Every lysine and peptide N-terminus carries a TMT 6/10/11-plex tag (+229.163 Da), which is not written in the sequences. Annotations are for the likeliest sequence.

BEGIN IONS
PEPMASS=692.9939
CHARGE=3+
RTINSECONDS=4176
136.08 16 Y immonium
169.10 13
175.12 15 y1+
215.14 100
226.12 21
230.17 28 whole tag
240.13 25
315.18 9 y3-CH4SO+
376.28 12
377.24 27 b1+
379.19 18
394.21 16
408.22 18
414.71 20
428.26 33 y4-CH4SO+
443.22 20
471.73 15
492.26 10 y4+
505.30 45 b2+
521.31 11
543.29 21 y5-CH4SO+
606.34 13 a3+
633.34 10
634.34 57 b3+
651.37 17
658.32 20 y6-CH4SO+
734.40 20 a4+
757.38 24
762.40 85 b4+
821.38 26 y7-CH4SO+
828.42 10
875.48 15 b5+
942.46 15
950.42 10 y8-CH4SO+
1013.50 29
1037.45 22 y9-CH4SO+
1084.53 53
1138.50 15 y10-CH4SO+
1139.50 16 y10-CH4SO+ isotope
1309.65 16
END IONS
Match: FQEQITSEYDDLGM(+15.99)R (99%)
PTMs: oxidation on M14 | Calculated mass: 2075.9673 Da | Matched intensity: 52% | Backbone bonds with an ion: 7 of 14 | Source protein: GH23568p (parvin, Q9VWD0) | Organism: Drosophila melanogaster | Observed mass: 2075.960 Da | Residues whose order the peaks leave open: T6-D11, L12-M14

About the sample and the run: Organism(s): Drosophila melanogaster. Experimental condition: run type: fraction series; strain: w1118; material: thorax (skeletal muscle), male; mixed conditions: age 1 week and 8 weeks; fraction: 7. Enzyme: trypsin. Tandem mass spectra were obtained on Orbitrap Fusion by means of HCD fragmentation.